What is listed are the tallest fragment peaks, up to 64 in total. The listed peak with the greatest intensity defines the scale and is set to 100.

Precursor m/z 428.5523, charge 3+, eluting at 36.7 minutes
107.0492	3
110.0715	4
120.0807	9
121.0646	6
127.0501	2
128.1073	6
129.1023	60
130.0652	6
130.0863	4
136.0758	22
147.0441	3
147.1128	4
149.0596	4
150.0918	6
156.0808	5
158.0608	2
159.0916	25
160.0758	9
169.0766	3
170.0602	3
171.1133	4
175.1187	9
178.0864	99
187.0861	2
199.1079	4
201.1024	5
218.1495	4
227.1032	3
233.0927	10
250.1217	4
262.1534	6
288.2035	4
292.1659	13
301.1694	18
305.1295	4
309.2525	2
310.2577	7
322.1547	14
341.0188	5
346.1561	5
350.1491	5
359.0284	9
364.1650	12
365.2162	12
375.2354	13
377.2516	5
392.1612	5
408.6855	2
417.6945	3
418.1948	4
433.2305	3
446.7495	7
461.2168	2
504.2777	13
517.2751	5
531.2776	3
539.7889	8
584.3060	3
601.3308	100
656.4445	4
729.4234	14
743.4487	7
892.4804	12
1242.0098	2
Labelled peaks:
ion	m/z
y1	175.1187
y2	262.1534
y3	375.2354
y4	504.2777
y5	601.3308
y5^2	301.1694
y6	729.4234
y6^2	365.2162
y7^2	446.7495
y8^2	539.7889
b2	392.1612
y5-NH3	584.3060
y5-H2O^2	292.1659
y8-NH3^2	531.2776
a1	178.0864
a2	364.1650
int. PE-CO	199.1079
int. PE	227.1032
int. WY-CO	322.1547
int. WY	350.1491
Imm-Y	136.0758
Imm-W	159.0916
Possible peptides:
- [Acetyl]-YWYKPEISR, probability 99%
Molecular formula: C62H86N14O16
Precursor error: +0.3 ppm
Share of listed intensity explained: 62%

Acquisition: In terms of species, the sample is from Homo sapiens. Digestion was done with trypsin. The spectra were recorded with HCD fragmentation.